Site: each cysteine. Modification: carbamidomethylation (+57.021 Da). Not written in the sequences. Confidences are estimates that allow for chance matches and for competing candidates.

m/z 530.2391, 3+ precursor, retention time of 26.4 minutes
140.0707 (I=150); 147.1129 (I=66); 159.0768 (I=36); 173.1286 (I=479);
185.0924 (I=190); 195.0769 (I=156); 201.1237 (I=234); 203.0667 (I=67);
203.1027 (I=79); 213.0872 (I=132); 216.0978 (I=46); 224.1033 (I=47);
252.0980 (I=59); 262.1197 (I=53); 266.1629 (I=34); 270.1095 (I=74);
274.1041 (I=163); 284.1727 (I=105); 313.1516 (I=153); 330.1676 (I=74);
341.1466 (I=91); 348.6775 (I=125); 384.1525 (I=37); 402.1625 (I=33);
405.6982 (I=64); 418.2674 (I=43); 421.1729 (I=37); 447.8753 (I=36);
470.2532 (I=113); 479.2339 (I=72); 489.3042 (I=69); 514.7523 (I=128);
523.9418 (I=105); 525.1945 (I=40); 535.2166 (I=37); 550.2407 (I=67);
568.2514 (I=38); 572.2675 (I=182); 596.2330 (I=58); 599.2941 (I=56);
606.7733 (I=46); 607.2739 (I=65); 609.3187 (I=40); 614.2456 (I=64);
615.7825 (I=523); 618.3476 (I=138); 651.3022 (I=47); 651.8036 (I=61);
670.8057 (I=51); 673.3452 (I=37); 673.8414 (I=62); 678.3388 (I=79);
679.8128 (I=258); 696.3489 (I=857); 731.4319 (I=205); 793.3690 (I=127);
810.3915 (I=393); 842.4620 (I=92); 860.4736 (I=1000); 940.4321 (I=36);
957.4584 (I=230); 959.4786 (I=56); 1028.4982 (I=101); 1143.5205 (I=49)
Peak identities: 147.1129 [y1], 159.0768 [internal TG], 203.0667 [internal SD], 203.1027 [a2], 213.0872 [b2-18], 216.0978 [internal GAS], 262.1197 [internal FN], 266.1629 [y2-18], 270.1095 [b3-18], 274.1041 [internal ASD], 284.1727 [y2], 341.1466 [b4-18], 348.6775 [y5^2], 405.6982 [y6^2], 421.1729 [internal SDAF], 470.2532 [y3], 479.2339 [y7^2], 514.7523 [y8^2], 550.2407 [internal PEWH], 572.2675 [y9^2], 599.2941 [y4], 606.7733 [y10-18^2], 607.2739 [y10-17^2], 614.2456 [b7-18], 615.7825 [y10^2], 651.3022 [y11^2], 651.8036 [y11^2+i], 670.8057 [y12-18^2], 678.3388 [y5-18], 679.8128 [y12^2], 696.3489 [y5], 793.3690 [y6-17], 810.3915 [y6], 940.4321 [y7-17], 957.4584 [y7], 1028.4982 [y8], 1143.5205 [y9]
Best candidate: ETGASDAFNPEWHK
Match confidence: near certain, 99%
Other possibilities: none close
Mods: none | Calculated monoisotopic mass: 1587.6954 Da | Precursor error: +0.1 ppm | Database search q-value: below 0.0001 | Cleavage: one end was not made by the enzyme | Residues whose order the peaks leave open: E1-T2

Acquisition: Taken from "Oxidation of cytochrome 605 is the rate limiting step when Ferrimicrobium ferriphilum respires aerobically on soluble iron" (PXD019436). Source organism: Ferrimicrobium acidiphilum DSM 19497. Conditions of this sample: strain: DSM 19497; material: cells. Digestion: trypsin. Fragmentation was carried out by HCD, with Orbitrap Fusion as the instrument.